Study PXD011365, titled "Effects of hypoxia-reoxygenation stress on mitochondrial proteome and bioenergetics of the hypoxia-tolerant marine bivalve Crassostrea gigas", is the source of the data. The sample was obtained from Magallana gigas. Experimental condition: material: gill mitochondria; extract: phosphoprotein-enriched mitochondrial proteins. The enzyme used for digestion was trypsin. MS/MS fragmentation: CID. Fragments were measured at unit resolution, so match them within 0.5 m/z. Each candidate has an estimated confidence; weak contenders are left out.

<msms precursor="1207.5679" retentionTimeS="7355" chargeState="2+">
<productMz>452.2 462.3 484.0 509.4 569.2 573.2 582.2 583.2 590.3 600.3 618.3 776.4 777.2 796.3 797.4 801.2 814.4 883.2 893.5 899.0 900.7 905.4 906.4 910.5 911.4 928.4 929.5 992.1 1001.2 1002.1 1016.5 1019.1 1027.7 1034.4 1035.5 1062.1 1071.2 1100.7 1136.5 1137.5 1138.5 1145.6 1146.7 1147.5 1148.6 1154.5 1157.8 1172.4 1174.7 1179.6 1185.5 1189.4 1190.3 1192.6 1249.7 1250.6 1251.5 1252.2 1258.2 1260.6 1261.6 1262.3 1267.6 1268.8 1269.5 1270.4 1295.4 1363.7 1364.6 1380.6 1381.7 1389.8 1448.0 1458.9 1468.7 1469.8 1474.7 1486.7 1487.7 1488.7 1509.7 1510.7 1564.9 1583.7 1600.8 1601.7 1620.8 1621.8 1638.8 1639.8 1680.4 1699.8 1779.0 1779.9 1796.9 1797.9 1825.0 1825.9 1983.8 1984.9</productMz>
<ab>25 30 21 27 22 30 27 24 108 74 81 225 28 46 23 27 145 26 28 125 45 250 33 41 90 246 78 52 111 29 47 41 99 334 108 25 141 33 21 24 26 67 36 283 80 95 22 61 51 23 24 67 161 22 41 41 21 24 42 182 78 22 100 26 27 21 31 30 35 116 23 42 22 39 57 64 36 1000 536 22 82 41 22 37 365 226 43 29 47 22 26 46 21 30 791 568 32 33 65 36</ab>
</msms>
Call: C(+57.02)LSAGEPVNPELLEEWQEGTR, confident, 99%
Mods: carbamidomethylation on C1
Molecular formula: C103H160N28O37S
Precursor neutral mass: 2413.121 Da
Order not fixed by the main ion series: C1-L2, G5-E6, E18-R21
What each peak is: 462.3: y4, 590.3: y5, 776.4: y6, 905.4: y7, 1034.4: y8, 1147.5: y9, 1260.6: y10, 1389.8: y11, 1486.7: y12, 1600.8: y13, 1699.8: y14, 1796.9: y15, 899.0: y15++, 992.1: y17++, 1027.7: y18++, 1071.2: y19++, 618.3: b6, 814.4: b8, 928.4: b9, 1154.5: b11, 1267.6: b12, 1380.6: b13, 1509.7: b14, 1638.8: b15, 1825.0: b16, 573.2: y5-NH3, 1016.5: y8-H2O, 1468.7: y12-H2O, 1469.8: y12-NH3, 1583.7: y13-NH3, 1779.9: y15-NH3, 600.3: b6-H2O, 796.3: b8-H2O, 910.5: b9-H2O, 911.4: b9-NH3, 1136.5: b11-H2O, 1137.5: b11-NH3, 1249.7: b12-H2O, 1363.7: b13-NH3, 1620.8: b15-H2O, 777.2: y6 isotope, 797.4: b8-H2O isotope, 906.4: y7 isotope, 929.5: b9 isotope, 1035.5: y8 isotope, 1148.6: y9 isotope, 1261.6: y10 isotope, 1268.8: b12 isotope, 1381.7: b13 isotope, 1487.7: y12 isotope, 1510.7: b14 isotope, 1601.7: y13 isotope, 1639.8: b15 isotope, 1797.9: y15 isotope, 1825.9: b16 isotope